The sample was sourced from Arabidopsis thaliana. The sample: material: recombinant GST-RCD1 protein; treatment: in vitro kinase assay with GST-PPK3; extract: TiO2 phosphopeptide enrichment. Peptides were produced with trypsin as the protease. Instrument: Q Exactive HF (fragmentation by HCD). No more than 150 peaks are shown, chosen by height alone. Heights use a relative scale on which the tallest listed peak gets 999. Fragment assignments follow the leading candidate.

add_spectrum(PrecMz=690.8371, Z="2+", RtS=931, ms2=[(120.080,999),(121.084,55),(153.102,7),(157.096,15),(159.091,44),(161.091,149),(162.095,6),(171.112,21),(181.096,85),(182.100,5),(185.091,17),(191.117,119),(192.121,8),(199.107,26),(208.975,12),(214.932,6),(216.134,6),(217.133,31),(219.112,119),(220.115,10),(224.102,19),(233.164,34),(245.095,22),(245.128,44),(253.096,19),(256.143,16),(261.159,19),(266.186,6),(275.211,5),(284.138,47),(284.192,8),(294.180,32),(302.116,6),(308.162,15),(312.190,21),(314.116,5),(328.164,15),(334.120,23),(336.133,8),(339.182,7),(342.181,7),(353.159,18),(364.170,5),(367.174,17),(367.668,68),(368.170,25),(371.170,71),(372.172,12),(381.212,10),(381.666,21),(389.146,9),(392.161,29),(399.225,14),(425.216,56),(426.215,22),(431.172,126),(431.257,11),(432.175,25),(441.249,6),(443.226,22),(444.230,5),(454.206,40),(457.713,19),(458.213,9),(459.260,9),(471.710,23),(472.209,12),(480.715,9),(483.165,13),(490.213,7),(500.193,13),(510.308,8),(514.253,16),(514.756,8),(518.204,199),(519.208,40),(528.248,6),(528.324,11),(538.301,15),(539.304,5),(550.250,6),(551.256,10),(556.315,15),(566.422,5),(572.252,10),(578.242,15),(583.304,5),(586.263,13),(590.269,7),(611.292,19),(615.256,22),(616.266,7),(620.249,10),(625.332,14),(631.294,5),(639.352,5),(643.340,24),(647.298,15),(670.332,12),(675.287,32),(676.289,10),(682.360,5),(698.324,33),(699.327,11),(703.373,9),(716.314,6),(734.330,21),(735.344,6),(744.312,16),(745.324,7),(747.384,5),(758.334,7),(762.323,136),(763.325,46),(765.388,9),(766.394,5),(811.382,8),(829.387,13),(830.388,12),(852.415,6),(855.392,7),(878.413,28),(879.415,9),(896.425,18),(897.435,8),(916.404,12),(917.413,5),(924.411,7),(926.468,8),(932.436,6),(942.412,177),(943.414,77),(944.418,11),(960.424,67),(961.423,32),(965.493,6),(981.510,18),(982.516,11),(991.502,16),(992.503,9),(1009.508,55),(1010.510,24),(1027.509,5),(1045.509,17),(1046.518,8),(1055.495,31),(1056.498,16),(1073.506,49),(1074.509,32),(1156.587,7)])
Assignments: 161.091 (y2 +AA), 308.162 (y3 +F), 185.091 (b2 +SP), 371.170 (b3 +W), 518.204 (b4 +M(+15.99)), 615.256 (b5 +P), 762.323 (b6 +F), 960.424 (b8 +PT), 1073.506 (b9 +L), 353.159 (b3-H2O), 454.206 (b4-CH4SO), 500.193 (b4-H2O), 551.256 (b5-CH4SO), 698.324 (b6-CH4SO), 744.312 (b6-H2O), 896.425 (b8-CH4SO), 942.412 (b8-H2O), 1009.508 (b9-CH4SO), 1055.495 (b9-H2O), 157.096 (a2), 490.213 (a4), 734.330 (a6), 1045.509 (a9), 171.112 (int PT-CO), 181.096 (int PT-H2O), 191.117 (int FA-CO), 199.107 (int PT), 217.133 (int PF-CO), 219.112 (int FA), 233.164 (int LF-CO), 245.095 (int M(+15.99)P), 245.128 (int PF), 256.143 (int PW-CO), 261.159 (int LF), 284.138 (int PW), 294.180 (int PTL-H2O), 312.190 (int PTL), 334.120 (int WM(+15.99)), 342.181 (int PFP), 392.161 (int M(+15.99)PF), 431.172 (int PWM(+15.99)), 443.226 (int PFPT), 459.260 (int FPTL), 578.242 (int WM(+15.99)PF), 703.373 (int PFPTLF), 120.080 (immonium F), 159.091 (immonium W), 121.084 (immonium F iso1), 162.095 (y2 iso1), 182.100 (int PT-H2O iso1), 192.121 (int FA-CO iso1), 220.115 (int FA iso1), 372.172 (b3 iso1), 432.175 (int PWM(+15.99) iso1), 444.230 (int PFPT iso1), 519.208 (b4 iso1), 699.327 (b6-CH4SO iso1), 763.325 (b6 iso1), 897.435 (b8-CH4SO iso1), 943.414 (b8-H2O iso1), 944.418 (b8-H2O iso2), 961.423 (b8 iso1), 1010.510 (b9-CH4SO iso1), 1046.518 (a9 iso1), 1056.498 (b9-H2O iso1), 1074.509 (b9 iso1)
Leading candidate: SPWM(+15.99)PFPTLFAA
Certainty: 99%
Share of listed intensity explained: 78% | Bonds covered: 8 of 11 | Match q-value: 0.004 | Measured neutral mass: 1379.660 Da | Termini: one end was not made by the enzyme